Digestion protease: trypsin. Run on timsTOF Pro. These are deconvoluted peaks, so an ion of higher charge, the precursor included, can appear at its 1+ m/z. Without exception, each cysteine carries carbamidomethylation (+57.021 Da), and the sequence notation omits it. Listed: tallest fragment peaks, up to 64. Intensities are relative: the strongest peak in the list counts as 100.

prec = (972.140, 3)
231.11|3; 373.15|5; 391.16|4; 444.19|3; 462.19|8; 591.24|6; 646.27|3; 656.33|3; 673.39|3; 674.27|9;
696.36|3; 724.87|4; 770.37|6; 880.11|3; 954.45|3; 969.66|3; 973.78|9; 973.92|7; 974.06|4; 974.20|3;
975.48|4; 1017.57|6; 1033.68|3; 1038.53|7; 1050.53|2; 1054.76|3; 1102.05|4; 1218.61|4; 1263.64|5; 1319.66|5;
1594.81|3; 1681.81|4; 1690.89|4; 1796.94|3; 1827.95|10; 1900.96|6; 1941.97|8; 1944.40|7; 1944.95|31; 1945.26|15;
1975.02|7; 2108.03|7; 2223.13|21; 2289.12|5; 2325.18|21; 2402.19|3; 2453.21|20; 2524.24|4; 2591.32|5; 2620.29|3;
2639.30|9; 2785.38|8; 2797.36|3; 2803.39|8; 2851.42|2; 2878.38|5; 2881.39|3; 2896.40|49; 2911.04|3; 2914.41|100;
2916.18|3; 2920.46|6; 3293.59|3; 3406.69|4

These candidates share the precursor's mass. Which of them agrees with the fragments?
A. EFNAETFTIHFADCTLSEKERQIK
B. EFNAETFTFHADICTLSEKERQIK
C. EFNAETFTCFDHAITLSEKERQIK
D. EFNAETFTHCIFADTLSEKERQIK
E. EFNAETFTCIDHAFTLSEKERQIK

Best fit: B

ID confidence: 99%
Identified fragments:
- 373.15: b3-H2O
- 391.16: b3
- 444.19: b4-H2O
- 462.19: b4
- 591.24: b5
- 673.39: y5
- 674.27: b6-H2O
- 696.36: y11^2
- 1017.57: y8
- 1038.53: y17^2
- 1218.61: y20-NH3^2
- 1319.66: y22^2
- 1690.89: y14
- 1827.95: y15
- 1975.02: y16
- 2223.13: y18
- 2453.21: y20
- 2524.24: y21
- 2620.29: y22-H2O
- 2785.38: y23
- 2914.41: precursor